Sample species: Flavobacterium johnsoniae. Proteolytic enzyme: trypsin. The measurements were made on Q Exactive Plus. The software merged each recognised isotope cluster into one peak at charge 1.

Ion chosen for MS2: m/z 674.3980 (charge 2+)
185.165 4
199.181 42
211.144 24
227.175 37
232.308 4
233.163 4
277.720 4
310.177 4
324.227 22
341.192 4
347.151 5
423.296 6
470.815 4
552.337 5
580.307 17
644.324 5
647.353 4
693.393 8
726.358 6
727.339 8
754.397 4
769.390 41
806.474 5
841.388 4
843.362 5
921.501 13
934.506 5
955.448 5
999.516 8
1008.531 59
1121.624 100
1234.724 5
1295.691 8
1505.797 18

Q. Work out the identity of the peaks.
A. {"199.181": "a2", "227.175": "b2", "580.307": "y4", "693.393": "y5", "806.474": "y6", "921.501": "y7", "1008.531": "y8", "1121.624": "y9"}

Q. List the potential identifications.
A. IILSDILYIER - 99%

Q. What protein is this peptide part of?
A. Pectate lyase superfamily protein domain-containing protein (SAMN05444388_11268, A0A1M5TWR4), residues 99 to 109 (not unique: other genes encoding it, 1).

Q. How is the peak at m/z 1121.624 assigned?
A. Peak at m/z 1121.624, assigned y9: the last 9 residues (LSDILYIER), charge 1+.